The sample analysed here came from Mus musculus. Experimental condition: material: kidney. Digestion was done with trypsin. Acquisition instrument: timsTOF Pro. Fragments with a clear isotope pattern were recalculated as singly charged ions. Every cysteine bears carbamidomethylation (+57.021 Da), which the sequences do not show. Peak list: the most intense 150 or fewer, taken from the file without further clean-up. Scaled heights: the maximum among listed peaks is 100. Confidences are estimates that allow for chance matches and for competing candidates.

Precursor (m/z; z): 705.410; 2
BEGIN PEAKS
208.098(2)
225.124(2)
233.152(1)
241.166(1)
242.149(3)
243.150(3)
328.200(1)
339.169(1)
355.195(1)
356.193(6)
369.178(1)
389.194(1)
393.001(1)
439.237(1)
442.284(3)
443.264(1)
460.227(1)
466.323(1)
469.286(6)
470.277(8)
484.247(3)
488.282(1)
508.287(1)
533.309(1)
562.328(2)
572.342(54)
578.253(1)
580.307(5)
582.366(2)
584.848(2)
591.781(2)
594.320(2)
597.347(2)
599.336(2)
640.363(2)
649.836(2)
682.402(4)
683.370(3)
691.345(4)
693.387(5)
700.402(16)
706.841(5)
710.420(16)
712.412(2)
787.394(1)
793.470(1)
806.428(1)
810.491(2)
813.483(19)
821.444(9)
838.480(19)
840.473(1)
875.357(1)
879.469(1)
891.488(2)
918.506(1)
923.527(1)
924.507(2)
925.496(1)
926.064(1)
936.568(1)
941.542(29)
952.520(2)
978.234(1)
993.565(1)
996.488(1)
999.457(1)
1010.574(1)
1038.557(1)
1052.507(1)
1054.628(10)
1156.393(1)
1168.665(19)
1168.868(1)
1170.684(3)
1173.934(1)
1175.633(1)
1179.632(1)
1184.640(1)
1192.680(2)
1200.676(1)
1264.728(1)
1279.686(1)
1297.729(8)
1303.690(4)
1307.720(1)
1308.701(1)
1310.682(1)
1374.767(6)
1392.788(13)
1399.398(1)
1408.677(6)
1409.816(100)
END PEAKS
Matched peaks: y5 = 572.342 | y6 +Q = 700.402 | y7 +L = 813.483 | y8 +Q = 941.542 | y9 +L = 1054.628 | y10 +N = 1168.665 | y10^2 = 584.848 | b2 +LQ = 242.149 | b3 +N = 356.193 | b6 +LQL = 710.420 | b7 +Q = 838.480 | b10 +PGK[Lactyl] = 1192.680 | y6-17 = 683.370 | y8-17 = 924.507 | y11-17 = 1279.686 | y11-17^2 = 640.363 | b2-17 = 225.124 | b3-17 = 339.169 | b5-17 = 580.307 | b6-17 = 693.387 | b7-17 = 821.444 | b8-17 = 918.506 | b10-17 = 1175.633 | a3 = 328.200 | a7 = 810.491 | precursor = 1409.816 | internal PGK[Lactyl] = 355.195
Shortlist: {"LQNLQLQPGK[Lactyl]AK": "85%"}
Chemical formula: C62H108N18O19
Monoisotopic mass: 1408.8038 Da
Intensity explained: 72%
Bond coverage: 7 of 11
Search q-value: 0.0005
Source protein: Sterol carrier protein 2 (Scp2, P32020)
Residues: 535-546
Protein's organism: Mus musculus